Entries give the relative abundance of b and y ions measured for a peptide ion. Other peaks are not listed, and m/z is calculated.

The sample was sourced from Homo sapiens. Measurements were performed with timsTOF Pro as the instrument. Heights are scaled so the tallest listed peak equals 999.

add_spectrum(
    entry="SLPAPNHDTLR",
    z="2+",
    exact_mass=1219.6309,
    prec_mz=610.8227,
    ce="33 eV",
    ms2={504.278: (803, "y4"), 641.337: (855, "y5"), 755.379: (999, "y6"), 852.432: (711, "y7"), 923.469: (711, "y8"), 1020.522: (896, "y9")}
)

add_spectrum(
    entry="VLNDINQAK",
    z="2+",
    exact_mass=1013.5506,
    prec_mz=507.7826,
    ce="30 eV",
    ms2={327.203: (398, "b3"), 442.230: (336, "b4"), 460.251: (614, "y4"), 573.336: (576, "y5"), 688.362: (178, "y6"), 802.405: (999, "y7"), 915.489: (402, "y8")}
)

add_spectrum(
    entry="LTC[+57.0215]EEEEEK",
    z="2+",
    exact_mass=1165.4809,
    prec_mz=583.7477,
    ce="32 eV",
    ms2={405.198: (565, "y3"), 504.212: (310, "b4"), 534.241: (478, "y4"), 663.283: (999, "y5"), 792.326: (124, "y6"), 952.356: (645, "y7"), 1053.404: (385, "y8")}
)

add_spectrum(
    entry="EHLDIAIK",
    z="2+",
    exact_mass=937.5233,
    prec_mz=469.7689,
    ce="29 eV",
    ms2={260.197: (742, "y2"), 267.109: (999, "b2"), 331.234: (325, "y3"), 380.193: (280, "b3"), 495.220: (701, "b4"), 559.345: (500, "y5"), 608.304: (609, "b5"), 672.429: (440, "y6"), 679.341: (719, "b6"), 809.488: (266, "y7")}
)

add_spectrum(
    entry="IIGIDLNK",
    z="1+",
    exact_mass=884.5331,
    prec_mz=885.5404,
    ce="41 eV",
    ms2={261.156: (613, "y2"), 397.281: (999, "b4"), 489.267: (593, "y4"), 512.308: (558, "b5"), 625.392: (351, "b6"), 739.435: (427, "b7")}
)

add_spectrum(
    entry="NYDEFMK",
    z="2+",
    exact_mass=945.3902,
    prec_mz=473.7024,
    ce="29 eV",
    ms2={278.114: (50, "b2"), 278.153: (117, "y2"), 393.140: (139, "b3"), 425.222: (200, "y3"), 522.183: (37, "b4"), 554.264: (468, "y4"), 669.251: (38, "b5"), 669.291: (999, "y5"), 832.355: (208, "y6")}
)

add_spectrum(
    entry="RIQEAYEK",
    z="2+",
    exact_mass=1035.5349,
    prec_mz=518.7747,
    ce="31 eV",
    ms2={276.155: (495, "y2"), 439.219: (353, "y3"), 510.256: (348, "y4"), 527.294: (999, "b4"), 598.331: (747, "b5"), 761.394: (332, "b6"), 890.437: (437, "b7")}
)

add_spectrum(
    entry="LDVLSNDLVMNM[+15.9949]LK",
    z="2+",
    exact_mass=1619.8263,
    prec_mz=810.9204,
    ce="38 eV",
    ms2={229.118: (690, "b2"), 328.187: (284, "b3"), 407.232: (585, "y3"), 521.275: (447, "y4"), 528.303: (942, "b5"), 642.346: (495, "b6"), 652.316: (894, "y5"), 751.384: (894, "y6"), 864.468: (528, "y7"), 870.457: (715, "b8"), 969.525: (999, "b9"), 979.495: (406, "y8"), 1093.538: (950, "y9"), 1180.570: (593, "y10"), 1293.654: (812, "y11"), 1392.723: (707, "y12")}
)

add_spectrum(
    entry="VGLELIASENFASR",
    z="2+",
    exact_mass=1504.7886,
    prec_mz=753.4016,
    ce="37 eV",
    ms2={262.151: (173, "y2"), 333.188: (198, "y3"), 399.224: (308, "b4"), 480.257: (275, "y4"), 512.308: (409, "b5"), 594.299: (559, "y5"), 625.392: (257, "b6"), 696.429: (224, "b7"), 723.342: (282, "y6"), 783.461: (163, "b8"), 810.374: (425, "y7"), 881.411: (999, "y8"), 994.495: (486, "y9"), 1107.579: (425, "y10"), 1236.622: (239, "y11")}
)

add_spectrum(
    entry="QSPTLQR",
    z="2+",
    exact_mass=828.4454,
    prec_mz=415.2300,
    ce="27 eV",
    ms2={303.178: (307, "y2"), 416.262: (144, "y3"), 517.309: (236, "y4"), 527.282: (144, "b5"), 614.362: (999, "y5"), 701.394: (250, "y6")}
)

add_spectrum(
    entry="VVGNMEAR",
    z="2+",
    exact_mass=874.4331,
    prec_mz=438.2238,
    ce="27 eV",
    ms2={246.156: (999, "y2"), 506.239: (654, "y4"), 620.282: (605, "y5"), 677.304: (520, "y6"), 776.372: (781, "y7")}
)

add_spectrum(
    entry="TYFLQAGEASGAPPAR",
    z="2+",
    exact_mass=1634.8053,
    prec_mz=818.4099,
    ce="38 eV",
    ms2={265.118: (180, "b2"), 440.262: (467, "y4"), 525.271: (999, "b4"), 568.320: (120, "y6"), 653.329: (233, "b5"), 655.352: (263, "y7"), 726.389: (550, "y8"), 781.388: (443, "b7"), 855.432: (293, "y9"), 912.453: (502, "y10"), 983.490: (479, "y11"), 1371.702: (407, "y14")}
)

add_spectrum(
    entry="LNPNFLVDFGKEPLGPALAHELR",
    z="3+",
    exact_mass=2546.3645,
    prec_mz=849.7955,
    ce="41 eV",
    ms2={417.246: (333, "y3"), 439.230: (530, "b4"), 453.761: (525, "y8++"), 482.272: (949, "y9++"), 554.305: (379, "y4"), 586.298: (348, "b5"), 587.341: (726, "y11++"), 623.335: (605, "b11++"), 625.342: (641, "y5"), 651.862: (580, "y12++"), 699.382: (247, "b6"), 715.909: (419, "y13++"), 738.426: (596, "y6"), 744.420: (429, "y14++"), 809.463: (409, "y7"), 817.954: (999, "y15++"), 875.468: (247, "y16++"), 906.516: (389, "y8"), 925.002: (504, "y17++"), 963.537: (525, "y9"), 981.544: (681, "y18++"), 1055.078: (444, "y19++"), 1076.621: (585, "y10"), 1112.100: (636, "y20++"), 1117.568: (429, "b10"), 1160.626: (424, "y21++"), 1173.674: (464, "y11"), 1302.716: (293, "y12"), 1430.811: (172, "y13")}
)